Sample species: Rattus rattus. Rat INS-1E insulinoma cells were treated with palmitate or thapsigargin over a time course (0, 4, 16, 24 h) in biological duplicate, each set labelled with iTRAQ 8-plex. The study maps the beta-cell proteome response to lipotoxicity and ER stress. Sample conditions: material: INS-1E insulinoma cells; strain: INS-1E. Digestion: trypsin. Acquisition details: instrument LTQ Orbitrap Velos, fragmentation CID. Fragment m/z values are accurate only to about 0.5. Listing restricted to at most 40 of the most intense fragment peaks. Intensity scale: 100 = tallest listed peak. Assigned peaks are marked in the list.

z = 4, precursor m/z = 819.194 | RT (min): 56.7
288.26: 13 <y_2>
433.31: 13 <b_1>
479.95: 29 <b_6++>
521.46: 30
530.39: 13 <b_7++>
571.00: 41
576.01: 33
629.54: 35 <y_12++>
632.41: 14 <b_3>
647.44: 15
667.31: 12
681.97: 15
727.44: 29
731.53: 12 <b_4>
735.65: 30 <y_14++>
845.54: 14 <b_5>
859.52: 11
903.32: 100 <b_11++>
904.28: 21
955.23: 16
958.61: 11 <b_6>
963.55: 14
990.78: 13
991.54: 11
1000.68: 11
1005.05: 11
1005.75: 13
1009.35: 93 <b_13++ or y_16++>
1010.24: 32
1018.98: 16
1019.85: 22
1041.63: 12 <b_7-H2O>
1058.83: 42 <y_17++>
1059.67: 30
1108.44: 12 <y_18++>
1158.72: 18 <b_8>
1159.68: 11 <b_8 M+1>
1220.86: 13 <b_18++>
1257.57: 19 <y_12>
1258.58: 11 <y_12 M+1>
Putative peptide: [iTRAQ8plex]-QAQVNLTVVDK[iTRAQ8plex]PDPPAGTP[Oxidation]C[Carbamidomethyl]ASDIR
How sure: long shot, 15%
Also possible: [iTRAQ8plex]-QAQVNLTVVDK[iTRAQ8plex]PDP[Oxidation]PAGTPC[Carbamidomethyl]ASDIR [long shot, 10%]; [iTRAQ8plex]-QAQVNLTVVDK[iTRAQ8plex]PDPP[Oxidation]AGTPC[Carbamidomethyl]ASDIR [long shot, 10%]; another sequence or form [likely, 65%]
Precursor neutral mass: 3272.747 Da